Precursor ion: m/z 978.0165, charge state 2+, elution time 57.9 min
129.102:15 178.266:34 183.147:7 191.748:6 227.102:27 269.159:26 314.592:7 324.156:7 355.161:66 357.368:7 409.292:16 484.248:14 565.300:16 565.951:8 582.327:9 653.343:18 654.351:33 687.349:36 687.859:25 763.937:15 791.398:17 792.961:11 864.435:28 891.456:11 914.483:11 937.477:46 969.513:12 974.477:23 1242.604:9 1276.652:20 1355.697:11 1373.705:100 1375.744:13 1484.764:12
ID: KVPEQPPELPQLDSQHL
Confidence: 0.90
Modifications: none | Formula: C87H139N23O28 | Error: +1.3 ppm | Explained intensity: 60% | Bonds covered: 6 of 16 | Protein: Nucleobindin-1 (Nucb1, Q02819) | Residues: 443-459 | Order taken from the database: K1-V2, P3-Q5, P7-L9, P10-D13, S14-Q15, H16-L17
Peak annotations:
227.10 → int(PE)
269.16 → y2
324.16 → int(PPE)
355.16 → int(PEQ)
484.25 → y4
565.30 → b5-NH3
582.33 → b5
687.35 → y12++
864.44 → y15++
937.48 → y8
969.51 → p-NH3++
1276.65 → y11
1355.70 → y12-H2O
1373.71 → y12
1484.76 → y13-NH3

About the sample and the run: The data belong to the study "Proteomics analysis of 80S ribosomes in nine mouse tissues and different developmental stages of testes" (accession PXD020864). The material is from Mus musculus. Conditions of this sample: material: kidney; time: adult; extract: 80S ribosome (monosome) proteins. Enzyme: trypsin. Spectra from Orbitrap Fusion Lumos, fragmentation method HCD.